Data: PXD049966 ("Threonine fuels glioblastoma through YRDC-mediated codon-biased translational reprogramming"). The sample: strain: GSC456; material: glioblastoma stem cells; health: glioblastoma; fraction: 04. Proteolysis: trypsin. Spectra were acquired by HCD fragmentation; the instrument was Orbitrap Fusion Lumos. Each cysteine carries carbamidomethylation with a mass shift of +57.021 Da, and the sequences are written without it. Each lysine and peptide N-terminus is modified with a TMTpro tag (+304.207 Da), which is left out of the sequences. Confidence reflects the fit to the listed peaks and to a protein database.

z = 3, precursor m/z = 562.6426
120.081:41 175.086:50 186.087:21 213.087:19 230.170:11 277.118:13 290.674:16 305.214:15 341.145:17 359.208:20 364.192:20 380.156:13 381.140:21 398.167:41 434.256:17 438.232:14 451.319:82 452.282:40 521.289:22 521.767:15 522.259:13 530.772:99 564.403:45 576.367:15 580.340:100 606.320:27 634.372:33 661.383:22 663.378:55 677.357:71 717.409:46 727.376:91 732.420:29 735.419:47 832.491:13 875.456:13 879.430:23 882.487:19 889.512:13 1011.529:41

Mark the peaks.
451.319 -> y1 +K, 564.403 -> y2 +L, 606.320 -> b2 +WD, 677.357 -> b3 +A, 879.430 -> b4 +W(+15.99), 305.214 -> cleaved tag

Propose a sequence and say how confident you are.
WDAW(+15.99)NELK
Estimated confidence: fairly high

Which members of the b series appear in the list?
b2, b3 and b4.

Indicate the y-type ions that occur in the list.
y1 and y2.

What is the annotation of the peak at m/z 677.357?
At m/z 677.357: b3, corresponding to the first 3 residues (WDA), charge 1+.